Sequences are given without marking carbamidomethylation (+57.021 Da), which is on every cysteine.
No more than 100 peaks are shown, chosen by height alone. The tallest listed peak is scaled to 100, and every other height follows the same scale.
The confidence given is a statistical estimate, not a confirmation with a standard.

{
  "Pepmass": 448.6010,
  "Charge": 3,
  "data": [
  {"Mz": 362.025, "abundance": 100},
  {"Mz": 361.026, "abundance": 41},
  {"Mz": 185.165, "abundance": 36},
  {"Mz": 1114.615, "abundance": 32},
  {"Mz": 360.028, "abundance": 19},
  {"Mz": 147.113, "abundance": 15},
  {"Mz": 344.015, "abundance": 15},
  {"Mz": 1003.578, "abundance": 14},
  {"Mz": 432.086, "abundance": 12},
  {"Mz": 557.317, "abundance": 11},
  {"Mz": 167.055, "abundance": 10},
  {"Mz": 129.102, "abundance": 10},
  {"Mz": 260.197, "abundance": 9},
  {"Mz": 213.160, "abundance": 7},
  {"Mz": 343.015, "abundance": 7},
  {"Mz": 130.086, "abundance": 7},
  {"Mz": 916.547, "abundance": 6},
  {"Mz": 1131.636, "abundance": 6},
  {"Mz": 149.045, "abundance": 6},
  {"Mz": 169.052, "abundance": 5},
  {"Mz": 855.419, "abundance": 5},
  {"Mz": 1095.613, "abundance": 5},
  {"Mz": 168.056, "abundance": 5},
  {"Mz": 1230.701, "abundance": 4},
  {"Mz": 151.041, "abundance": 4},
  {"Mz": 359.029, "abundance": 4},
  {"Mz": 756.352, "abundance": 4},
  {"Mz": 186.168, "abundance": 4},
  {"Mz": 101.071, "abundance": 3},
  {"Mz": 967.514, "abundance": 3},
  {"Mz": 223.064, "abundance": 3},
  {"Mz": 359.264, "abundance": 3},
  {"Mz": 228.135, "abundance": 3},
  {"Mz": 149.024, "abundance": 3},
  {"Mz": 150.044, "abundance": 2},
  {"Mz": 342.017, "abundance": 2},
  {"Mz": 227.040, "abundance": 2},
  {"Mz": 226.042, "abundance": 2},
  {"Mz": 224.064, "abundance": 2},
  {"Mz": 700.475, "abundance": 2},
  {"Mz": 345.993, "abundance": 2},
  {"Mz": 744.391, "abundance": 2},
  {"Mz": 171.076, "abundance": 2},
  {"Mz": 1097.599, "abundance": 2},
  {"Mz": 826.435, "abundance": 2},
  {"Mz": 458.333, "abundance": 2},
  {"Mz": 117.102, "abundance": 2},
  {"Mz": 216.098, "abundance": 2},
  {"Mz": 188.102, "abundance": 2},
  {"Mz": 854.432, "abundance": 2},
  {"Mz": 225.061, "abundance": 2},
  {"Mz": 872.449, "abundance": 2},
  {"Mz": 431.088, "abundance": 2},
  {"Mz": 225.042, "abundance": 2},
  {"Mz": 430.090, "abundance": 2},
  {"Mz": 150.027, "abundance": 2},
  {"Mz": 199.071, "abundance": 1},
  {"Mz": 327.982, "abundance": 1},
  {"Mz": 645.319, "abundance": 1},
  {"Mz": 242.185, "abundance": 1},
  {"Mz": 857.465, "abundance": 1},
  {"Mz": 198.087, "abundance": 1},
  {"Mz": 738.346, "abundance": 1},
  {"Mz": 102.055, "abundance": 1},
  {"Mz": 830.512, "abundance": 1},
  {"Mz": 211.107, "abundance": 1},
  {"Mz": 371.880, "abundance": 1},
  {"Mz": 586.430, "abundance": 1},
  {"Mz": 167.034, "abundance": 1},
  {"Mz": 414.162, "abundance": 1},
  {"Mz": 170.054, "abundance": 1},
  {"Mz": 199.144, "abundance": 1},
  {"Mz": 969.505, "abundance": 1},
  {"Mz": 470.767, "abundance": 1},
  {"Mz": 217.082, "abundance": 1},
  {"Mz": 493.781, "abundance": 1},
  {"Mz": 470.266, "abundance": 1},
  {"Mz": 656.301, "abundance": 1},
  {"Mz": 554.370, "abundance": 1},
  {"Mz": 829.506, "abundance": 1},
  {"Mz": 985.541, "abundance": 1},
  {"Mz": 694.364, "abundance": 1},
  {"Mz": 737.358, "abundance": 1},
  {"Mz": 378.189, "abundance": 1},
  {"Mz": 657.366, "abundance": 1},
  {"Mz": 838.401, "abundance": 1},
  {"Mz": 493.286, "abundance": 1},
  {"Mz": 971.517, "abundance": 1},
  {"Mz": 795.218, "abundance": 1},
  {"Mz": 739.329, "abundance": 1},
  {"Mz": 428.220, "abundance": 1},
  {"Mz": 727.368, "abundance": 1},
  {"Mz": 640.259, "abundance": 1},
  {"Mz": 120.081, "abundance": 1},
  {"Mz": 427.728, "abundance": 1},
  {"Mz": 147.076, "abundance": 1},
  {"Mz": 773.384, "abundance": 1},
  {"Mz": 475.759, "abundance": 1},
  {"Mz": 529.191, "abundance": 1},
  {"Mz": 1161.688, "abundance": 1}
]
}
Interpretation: LVQSSENKVVIK, very strong
Modified residues: none
Elemental formula: C59H106N16O19
Theoretical neutral mass: 1342.7820 Da
Mass error: -0.6 ppm
Intensity explained: 36%
Bond coverage: 11 of 11
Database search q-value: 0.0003
Protein's organism: Flavobacterium johnsoniae
Precursor neutral mass: 1342.781 Da
Stretches of unproven order: none
Labelled peaks:
- y1 +K, 147.113
- y2 +I, 260.197
- y3 +V, 359.264
- y4 +V, 458.333
- y5 +K, 586.430
- y6 +N, 700.475
- y7 +E, 829.506
- y8 +S, 916.547
- y9 +S, 1003.578
- y10 +Q, 1131.636
- y11 +V, 1230.701
- b2 +LV, 213.160
- y1-H2O, 129.102
- y1-NH3, 130.086
- y2-H2O, 242.185
- y9-H2O(2+), 493.286
- y9-NH3(2+), 493.781
- y10-NH3, 1114.615
- y10-H2O(2+), 557.317
- b9-H2O, 967.514
- a2, 185.165
- imm(Q), 101.071
- imm(E), 102.055
- a2 13C, 186.168

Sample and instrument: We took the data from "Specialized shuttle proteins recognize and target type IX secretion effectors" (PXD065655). The sample under study is from Flavobacterium johnsoniae. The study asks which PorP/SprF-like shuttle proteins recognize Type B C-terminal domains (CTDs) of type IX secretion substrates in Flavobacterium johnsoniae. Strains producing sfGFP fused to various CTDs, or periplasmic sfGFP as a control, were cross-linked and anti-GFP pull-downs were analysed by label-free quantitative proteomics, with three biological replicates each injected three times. Sample details: strain: CJ1827 (streptomycin-resistant derivative of ATCC 17061); material: cell lysate; medium: Casitone Yeast Extract (CYE); extract: anti-GFP co-immunoprecipitation after DSSO cross-linking. The peptides result from digestion with trypsin. The experiment used Q Exactive Plus as its mass spectrometer. Fragments with a clear isotope pattern were recalculated as singly charged ions.